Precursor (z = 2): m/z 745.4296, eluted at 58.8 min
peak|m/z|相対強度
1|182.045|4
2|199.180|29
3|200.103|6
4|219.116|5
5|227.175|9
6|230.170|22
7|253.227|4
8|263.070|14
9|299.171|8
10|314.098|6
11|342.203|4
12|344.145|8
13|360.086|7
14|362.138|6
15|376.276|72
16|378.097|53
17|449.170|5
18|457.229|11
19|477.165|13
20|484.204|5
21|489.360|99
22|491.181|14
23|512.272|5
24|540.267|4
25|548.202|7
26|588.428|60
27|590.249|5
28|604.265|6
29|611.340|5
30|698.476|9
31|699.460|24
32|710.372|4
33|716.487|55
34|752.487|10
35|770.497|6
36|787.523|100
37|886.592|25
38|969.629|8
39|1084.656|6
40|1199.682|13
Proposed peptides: {"LIDDM(ox)VAQVLK(tmt)": "99%"}
Modified residues: oxidation on M5 and a TMT 6/10/11-plex tag on K11
Formula: C63[13C]4H117N14[15N]O20S
Precursor error: +1.5 ppm
Backbone bonds with an ion: 9 of 10
From protein: Isocitrate dehydrogenase [NADP], mitochondrial (Idh2, P54071)
Taxon: Mus musculus
Residues whose order the peaks leave open: none
Assignments:
376.276  y(1)
489.360  y(2)
588.428  y(3)
716.487  y(4)
787.523  y(5)
886.592  y(6)
227.175  b(2)
342.203  b(3)
457.229  b(4)
604.265  b(5)
698.476  y(4)-H2O
699.460  y(4)-NH3
770.497  y(5)-NH3
969.629  y(7)-CH4SO
1084.656  y(8)-CH4SO
1199.682  y(9)-CH4SO
540.267  b(5)-CH4SO
710.372  b(7)-CH4SO
199.180  a(2)
200.103  int. AQ
263.070  int. DM(ox)
299.171  int. VAQ
344.145  int. IDD
362.138  int. DM(ox)V
378.097  int. DDM(ox)
477.165  int. DDM(ox)V
491.181  int. IDDM(ox)
230.170  tag ion

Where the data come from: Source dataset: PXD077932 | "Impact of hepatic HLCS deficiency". The sample is from Mus musculus. Conditions of this sample: run type: fraction series; material: liver; genotype: Hlcs floxed; time: 24 h fasted; tmt mix: eGFP-injected control and iCre-injected Hlcs liver knockout; fraction: 14. Enzyme: trypsin. Spectra were recorded on Orbitrap Fusion Lumos using HCD fragmentation.